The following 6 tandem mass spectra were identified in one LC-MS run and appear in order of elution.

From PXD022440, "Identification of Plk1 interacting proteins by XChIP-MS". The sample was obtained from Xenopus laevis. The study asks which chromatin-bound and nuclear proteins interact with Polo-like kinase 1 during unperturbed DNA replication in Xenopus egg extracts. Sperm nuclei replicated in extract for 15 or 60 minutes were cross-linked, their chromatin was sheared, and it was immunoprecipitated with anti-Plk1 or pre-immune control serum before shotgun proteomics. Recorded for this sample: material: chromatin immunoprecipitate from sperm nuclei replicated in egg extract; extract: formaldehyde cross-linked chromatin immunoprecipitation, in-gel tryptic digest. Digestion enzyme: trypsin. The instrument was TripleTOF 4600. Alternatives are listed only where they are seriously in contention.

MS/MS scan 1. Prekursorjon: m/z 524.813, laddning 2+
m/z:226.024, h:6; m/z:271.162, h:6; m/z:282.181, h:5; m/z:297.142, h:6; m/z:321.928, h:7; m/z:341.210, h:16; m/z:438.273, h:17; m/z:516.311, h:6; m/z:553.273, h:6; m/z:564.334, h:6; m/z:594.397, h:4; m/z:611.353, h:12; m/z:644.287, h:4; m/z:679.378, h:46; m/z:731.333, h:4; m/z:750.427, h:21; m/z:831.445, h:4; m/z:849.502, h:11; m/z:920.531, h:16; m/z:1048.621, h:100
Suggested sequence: KAVAPGSPPPK
How sure: strong
Close rivals: n/a
Molecular formula: C48H81N13O13; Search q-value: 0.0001
Assigned peaks:
m/z:226.024, h:6, annotation:?; m/z:271.162, h:6, annotation:?; m/z:282.181, h:5, annotation:b3-NH3; m/z:297.142, h:6, annotation:?; m/z:321.928, h:7, annotation:?; m/z:341.210, h:16, annotation:?; m/z:438.273, h:17, annotation:y4; m/z:516.311, h:6, annotation:?; m/z:553.273, h:6, annotation:?; m/z:564.334, h:6, annotation:?; m/z:594.397, h:4, annotation:?; m/z:611.353, h:12, annotation:b7; m/z:644.287, h:4, annotation:?; m/z:679.378, h:46, annotation:y7; m/z:731.333, h:4, annotation:?; m/z:750.427, h:21, annotation:y8; m/z:831.445, h:4, annotation:?; m/z:849.502, h:11, annotation:?; m/z:920.531, h:16, annotation:y10; m/z:1048.621, h:100, annotation:parent

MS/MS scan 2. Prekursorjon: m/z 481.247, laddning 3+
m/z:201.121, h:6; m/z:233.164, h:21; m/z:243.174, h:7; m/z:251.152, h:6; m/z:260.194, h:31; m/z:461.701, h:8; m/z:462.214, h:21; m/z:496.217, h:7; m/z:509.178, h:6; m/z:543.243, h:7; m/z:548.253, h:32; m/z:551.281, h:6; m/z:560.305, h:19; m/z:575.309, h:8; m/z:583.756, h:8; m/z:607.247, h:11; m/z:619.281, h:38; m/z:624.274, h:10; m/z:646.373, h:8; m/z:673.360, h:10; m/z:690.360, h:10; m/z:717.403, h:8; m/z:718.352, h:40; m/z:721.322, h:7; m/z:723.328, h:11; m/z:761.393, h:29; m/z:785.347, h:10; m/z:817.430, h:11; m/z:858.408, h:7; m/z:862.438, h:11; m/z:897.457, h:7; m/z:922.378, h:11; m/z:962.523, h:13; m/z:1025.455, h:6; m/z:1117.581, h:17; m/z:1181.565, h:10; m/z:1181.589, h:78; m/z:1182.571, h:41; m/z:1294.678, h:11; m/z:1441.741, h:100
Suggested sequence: FIHM[Oxidation]SHLNADLK
How sure: strong
Close rivals: n/a
Molecular formula: C64H100N18O18S; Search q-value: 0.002
Assigned peaks:
m/z:201.121, h:6, annotation:?; m/z:233.164, h:21, annotation:a2; m/z:243.174, h:7, annotation:y2-NH3; m/z:251.152, h:6, annotation:?; m/z:260.194, h:31, annotation:y2; m/z:461.701, h:8, annotation:?; m/z:462.214, h:21, annotation:?; m/z:496.217, h:7, annotation:?; m/z:509.178, h:6, annotation:?; m/z:543.243, h:7, annotation:?; m/z:548.253, h:32, annotation:?; m/z:551.281, h:6, annotation:?; m/z:560.305, h:19, annotation:y5; m/z:575.309, h:8, annotation:?; m/z:583.756, h:8, annotation:?; m/z:607.247, h:11, annotation:?; m/z:619.281, h:38, annotation:?; m/z:624.274, h:10, annotation:?; m/z:646.373, h:8, annotation:?; m/z:673.360, h:10, annotation:?; m/z:690.360, h:10, annotation:?; m/z:717.403, h:8, annotation:?; m/z:718.352, h:40, annotation:?; m/z:721.322, h:7, annotation:?; m/z:723.328, h:11, annotation:?; m/z:761.393, h:29, annotation:?; m/z:785.347, h:10, annotation:?; m/z:817.430, h:11, annotation:?; m/z:858.408, h:7, annotation:?; m/z:862.438, h:11, annotation:?; m/z:897.457, h:7, annotation:?; m/z:922.378, h:11, annotation:?; m/z:962.523, h:13, annotation:?; m/z:1025.455, h:6, annotation:?; m/z:1117.581, h:17, annotation:y10-CH4SO; m/z:1181.565, h:10, annotation:y10; m/z:1181.589, h:78, annotation:?; m/z:1182.571, h:41, annotation:?; m/z:1294.678, h:11, annotation:y11; m/z:1441.741, h:100, annotation:?

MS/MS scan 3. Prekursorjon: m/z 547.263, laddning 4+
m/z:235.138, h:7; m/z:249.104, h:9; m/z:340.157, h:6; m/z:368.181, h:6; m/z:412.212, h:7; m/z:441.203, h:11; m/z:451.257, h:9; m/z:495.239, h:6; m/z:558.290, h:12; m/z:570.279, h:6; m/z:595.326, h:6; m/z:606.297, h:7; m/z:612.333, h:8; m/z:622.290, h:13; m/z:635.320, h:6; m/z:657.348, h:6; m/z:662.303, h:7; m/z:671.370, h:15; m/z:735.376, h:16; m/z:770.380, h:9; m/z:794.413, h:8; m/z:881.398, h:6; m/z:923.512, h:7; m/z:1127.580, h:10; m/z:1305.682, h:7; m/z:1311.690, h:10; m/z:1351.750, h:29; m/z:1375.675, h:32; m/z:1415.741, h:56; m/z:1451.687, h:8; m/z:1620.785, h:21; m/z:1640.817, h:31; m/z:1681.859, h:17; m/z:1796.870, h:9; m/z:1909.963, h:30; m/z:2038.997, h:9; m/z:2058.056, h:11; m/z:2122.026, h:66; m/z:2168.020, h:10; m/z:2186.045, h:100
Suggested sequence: M[Oxidation]ELDEHPRPQTTLEQM[Oxidation]AK
How sure: strong
Close rivals: n/a
Molecular formula: C90H148N26O33S2; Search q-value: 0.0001
Assigned peaks:
m/z:235.138, h:7, annotation:?; m/z:249.104, h:9, annotation:?; m/z:340.157, h:6, annotation:?; m/z:368.181, h:6, annotation:?; m/z:412.212, h:7, annotation:?; m/z:441.203, h:11, annotation:b4-CH4SO; m/z:451.257, h:9, annotation:?; m/z:495.239, h:6, annotation:?; m/z:558.290, h:12, annotation:y5-CH4SO; m/z:570.279, h:6, annotation:?; m/z:595.326, h:6, annotation:?; m/z:606.297, h:7, annotation:?; m/z:612.333, h:8, annotation:?; m/z:622.290, h:13, annotation:y5; m/z:635.320, h:6, annotation:?; m/z:657.348, h:6, annotation:?; m/z:662.303, h:7, annotation:?; m/z:671.370, h:15, annotation:?; m/z:735.376, h:16, annotation:y6; m/z:770.380, h:9, annotation:?; m/z:794.413, h:8, annotation:?; m/z:881.398, h:6, annotation:?; m/z:923.512, h:7, annotation:?; m/z:1127.580, h:10, annotation:?; m/z:1305.682, h:7, annotation:?; m/z:1311.690, h:10, annotation:?; m/z:1351.750, h:29, annotation:y12-CH4SO; m/z:1375.675, h:32, annotation:?; m/z:1415.741, h:56, annotation:y12; m/z:1451.687, h:8, annotation:b12; m/z:1620.785, h:21, annotation:?; m/z:1640.817, h:31, annotation:?; m/z:1681.859, h:17, annotation:y14; m/z:1796.870, h:9, annotation:y15; m/z:1909.963, h:30, annotation:y16; m/z:2038.997, h:9, annotation:y17; m/z:2058.056, h:11, annotation:?; m/z:2122.026, h:66, annotation:?; m/z:2168.020, h:10, annotation:?; m/z:2186.045, h:100, annotation:parent

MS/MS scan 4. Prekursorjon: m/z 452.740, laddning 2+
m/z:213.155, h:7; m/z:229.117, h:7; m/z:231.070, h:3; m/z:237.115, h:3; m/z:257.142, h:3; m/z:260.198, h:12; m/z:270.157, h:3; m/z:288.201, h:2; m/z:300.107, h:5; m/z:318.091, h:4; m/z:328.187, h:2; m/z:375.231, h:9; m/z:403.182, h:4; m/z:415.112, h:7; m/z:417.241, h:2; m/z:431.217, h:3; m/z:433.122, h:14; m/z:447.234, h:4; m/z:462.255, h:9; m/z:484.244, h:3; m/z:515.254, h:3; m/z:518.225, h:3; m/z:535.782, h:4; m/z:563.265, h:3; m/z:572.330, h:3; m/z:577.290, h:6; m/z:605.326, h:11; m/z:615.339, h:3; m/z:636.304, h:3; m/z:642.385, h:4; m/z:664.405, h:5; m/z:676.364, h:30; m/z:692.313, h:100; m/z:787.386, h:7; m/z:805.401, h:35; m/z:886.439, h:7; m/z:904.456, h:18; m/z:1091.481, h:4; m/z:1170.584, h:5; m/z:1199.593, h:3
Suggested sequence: VLDDSDLK
How sure: very strong
Close rivals: n/a
Molecular formula: C38H65N9O16; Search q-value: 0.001
Assigned peaks:
m/z:213.155, h:7, annotation:?; m/z:229.117, h:7, annotation:?; m/z:231.070, h:3, annotation:?; m/z:237.115, h:3, annotation:?; m/z:257.142, h:3, annotation:?; m/z:260.198, h:12, annotation:y2; m/z:270.157, h:3, annotation:?; m/z:288.201, h:2, annotation:?; m/z:300.107, h:5, annotation:?; m/z:318.091, h:4, annotation:?; m/z:328.187, h:2, annotation:b3; m/z:375.231, h:9, annotation:y3; m/z:403.182, h:4, annotation:?; m/z:415.112, h:7, annotation:?; m/z:417.241, h:2, annotation:?; m/z:431.217, h:3, annotation:?; m/z:433.122, h:14, annotation:int DDSD; m/z:447.234, h:4, annotation:?; m/z:462.255, h:9, annotation:y4; m/z:484.244, h:3, annotation:?; m/z:515.254, h:3, annotation:?; m/z:518.225, h:3, annotation:?; m/z:535.782, h:4, annotation:?; m/z:563.265, h:3, annotation:?; m/z:572.330, h:3, annotation:?; m/z:577.290, h:6, annotation:y5; m/z:605.326, h:11, annotation:?; m/z:615.339, h:3, annotation:?; m/z:636.304, h:3, annotation:?; m/z:642.385, h:4, annotation:?; m/z:664.405, h:5, annotation:?; m/z:676.364, h:30, annotation:?; m/z:692.313, h:100, annotation:y6; m/z:787.386, h:7, annotation:y7-H2O; m/z:805.401, h:35, annotation:y7; m/z:886.439, h:7, annotation:?; m/z:904.456, h:18, annotation:?; m/z:1091.481, h:4, annotation:?; m/z:1170.584, h:5, annotation:?; m/z:1199.593, h:3, annotation:?

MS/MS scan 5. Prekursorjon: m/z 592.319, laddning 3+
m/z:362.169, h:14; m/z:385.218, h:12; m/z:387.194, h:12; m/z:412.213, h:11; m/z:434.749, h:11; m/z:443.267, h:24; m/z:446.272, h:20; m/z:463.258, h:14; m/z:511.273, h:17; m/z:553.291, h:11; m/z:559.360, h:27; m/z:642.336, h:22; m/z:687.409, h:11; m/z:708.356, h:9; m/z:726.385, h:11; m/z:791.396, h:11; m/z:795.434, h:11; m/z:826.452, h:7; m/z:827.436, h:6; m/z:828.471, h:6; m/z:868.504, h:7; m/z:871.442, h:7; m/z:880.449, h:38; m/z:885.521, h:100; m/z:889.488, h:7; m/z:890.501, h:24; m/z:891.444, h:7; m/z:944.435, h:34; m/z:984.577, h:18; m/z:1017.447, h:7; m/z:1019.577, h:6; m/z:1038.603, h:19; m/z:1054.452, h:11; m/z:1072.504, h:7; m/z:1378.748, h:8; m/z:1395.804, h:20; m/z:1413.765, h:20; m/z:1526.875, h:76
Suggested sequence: TM[Oxidation]LEGDKVPTQLAVTR
How sure: strong
Close rivals: n/a
Molecular formula: C75H131N21O26S; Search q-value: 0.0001
Assigned peaks:
m/z:362.169, h:14, annotation:b3; m/z:385.218, h:12, annotation:?; m/z:387.194, h:12, annotation:?; m/z:412.213, h:11, annotation:?; m/z:434.749, h:11, annotation:y8-NH3^2; m/z:443.267, h:24, annotation:y8^2; m/z:446.272, h:20, annotation:y4; m/z:463.258, h:14, annotation:?; m/z:511.273, h:17, annotation:?; m/z:553.291, h:11, annotation:?; m/z:559.360, h:27, annotation:y5; m/z:642.336, h:22, annotation:?; m/z:687.409, h:11, annotation:y6; m/z:708.356, h:9, annotation:?; m/z:726.385, h:11, annotation:?; m/z:791.396, h:11, annotation:?; m/z:795.434, h:11, annotation:?; m/z:826.452, h:7, annotation:?; m/z:827.436, h:6, annotation:?; m/z:828.471, h:6, annotation:?; m/z:868.504, h:7, annotation:y8-NH3; m/z:871.442, h:7, annotation:?; m/z:880.449, h:38, annotation:?; m/z:885.521, h:100, annotation:y8; m/z:889.488, h:7, annotation:?; m/z:890.501, h:24, annotation:?; m/z:891.444, h:7, annotation:?; m/z:944.435, h:34, annotation:?; m/z:984.577, h:18, annotation:y9; m/z:1017.447, h:7, annotation:?; m/z:1019.577, h:6, annotation:?; m/z:1038.603, h:19, annotation:?; m/z:1054.452, h:11, annotation:?; m/z:1072.504, h:7, annotation:?; m/z:1378.748, h:8, annotation:?; m/z:1395.804, h:20, annotation:?; m/z:1413.765, h:20, annotation:y13; m/z:1526.875, h:76, annotation:y14

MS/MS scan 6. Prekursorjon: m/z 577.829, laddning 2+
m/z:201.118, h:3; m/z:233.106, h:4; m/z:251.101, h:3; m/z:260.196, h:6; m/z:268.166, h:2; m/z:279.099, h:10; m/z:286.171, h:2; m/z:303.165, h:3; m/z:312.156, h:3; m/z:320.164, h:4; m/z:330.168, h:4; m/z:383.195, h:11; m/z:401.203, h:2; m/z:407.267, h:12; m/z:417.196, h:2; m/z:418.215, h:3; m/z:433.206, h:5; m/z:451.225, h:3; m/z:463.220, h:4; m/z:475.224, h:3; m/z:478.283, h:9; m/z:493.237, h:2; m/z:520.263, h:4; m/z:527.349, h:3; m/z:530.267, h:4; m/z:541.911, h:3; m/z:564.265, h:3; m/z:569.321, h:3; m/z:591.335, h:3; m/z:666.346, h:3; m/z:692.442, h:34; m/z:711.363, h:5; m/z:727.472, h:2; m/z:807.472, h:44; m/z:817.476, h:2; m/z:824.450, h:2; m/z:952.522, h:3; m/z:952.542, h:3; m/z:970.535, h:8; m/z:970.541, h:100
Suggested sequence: ALYDLTAFLK
How sure: very strong
Close rivals: n/a
Molecular formula: C56H87N11O15; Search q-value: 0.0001
Assigned peaks:
m/z:201.118, h:3, annotation:?; m/z:233.106, h:4, annotation:?; m/z:251.101, h:3, annotation:?; m/z:260.196, h:6, annotation:y2; m/z:268.166, h:2, annotation:?; m/z:279.099, h:10, annotation:?; m/z:286.171, h:2, annotation:?; m/z:303.165, h:3, annotation:?; m/z:312.156, h:3, annotation:int DLT-H2O; m/z:320.164, h:4, annotation:int TAF; m/z:330.168, h:4, annotation:int DLT; m/z:383.195, h:11, annotation:?; m/z:401.203, h:2, annotation:?; m/z:407.267, h:12, annotation:y3; m/z:417.196, h:2, annotation:?; m/z:418.215, h:3, annotation:?; m/z:433.206, h:5, annotation:?; m/z:451.225, h:3, annotation:?; m/z:463.220, h:4, annotation:b4; m/z:475.224, h:3, annotation:?; m/z:478.283, h:9, annotation:?; m/z:493.237, h:2, annotation:?; m/z:520.263, h:4, annotation:?; m/z:527.349, h:3, annotation:?; m/z:530.267, h:4, annotation:?; m/z:541.911, h:3, annotation:?; m/z:564.265, h:3, annotation:?; m/z:569.321, h:3, annotation:parent-NH3^2; m/z:591.335, h:3, annotation:?; m/z:666.346, h:3, annotation:?; m/z:692.442, h:34, annotation:y6; m/z:711.363, h:5, annotation:?; m/z:727.472, h:2, annotation:?; m/z:807.472, h:44, annotation:y7; m/z:817.476, h:2, annotation:?; m/z:824.450, h:2, annotation:?; m/z:952.522, h:3, annotation:y8-H2O; m/z:952.542, h:3, annotation:?; m/z:970.535, h:8, annotation:y8; m/z:970.541, h:100, annotation:?